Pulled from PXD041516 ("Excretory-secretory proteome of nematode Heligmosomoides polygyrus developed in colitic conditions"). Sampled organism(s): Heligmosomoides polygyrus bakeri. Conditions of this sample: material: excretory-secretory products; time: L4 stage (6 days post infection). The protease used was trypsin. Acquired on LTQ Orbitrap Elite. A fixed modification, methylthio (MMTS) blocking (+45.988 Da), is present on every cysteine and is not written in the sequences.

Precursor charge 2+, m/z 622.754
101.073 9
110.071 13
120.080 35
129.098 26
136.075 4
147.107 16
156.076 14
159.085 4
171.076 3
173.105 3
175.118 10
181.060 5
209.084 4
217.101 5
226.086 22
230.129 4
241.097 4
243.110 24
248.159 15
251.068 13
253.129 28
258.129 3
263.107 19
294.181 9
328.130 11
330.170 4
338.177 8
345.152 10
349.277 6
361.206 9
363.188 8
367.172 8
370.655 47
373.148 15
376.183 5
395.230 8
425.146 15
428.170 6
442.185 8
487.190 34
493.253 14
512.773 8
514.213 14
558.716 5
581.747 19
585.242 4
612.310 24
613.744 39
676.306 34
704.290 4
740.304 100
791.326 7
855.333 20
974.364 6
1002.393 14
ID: QNFDPEM[Oxidation]NPH - 95%
Modified residues: oxidation on M7 | Molecular formula: C52H73N15O19S | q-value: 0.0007 | Protein match: Cystatin domain-containing protein (HPBE_LOCUS10395, A0A183FRE4) | Species: Heligmosomoides polygyrus | Observed mass: 1243.493 Da | Peptide ends: one end was not made by the enzyme
Annotated peaks:
- 740.304: y6
- 370.655: y6²⁺
- 613.744: precursor-H2O²⁺
- 120.080: F immonium
- 676.306: y6-CH4SO
- 487.190: b4-H2O
- 253.129: y2
- 243.110: b2
- 226.086: b2-NH3
- 855.333: y7
- 373.148: b3-NH3
- 156.076: y1
- 1002.393: y8
- 514.213: y4
- 110.071: H immonium
- 101.073: a1
- 367.172: y3
- 428.170: y7²⁺
- 974.364: b8-H2O
- 558.716: y9²⁺
- 585.242: b5-NH3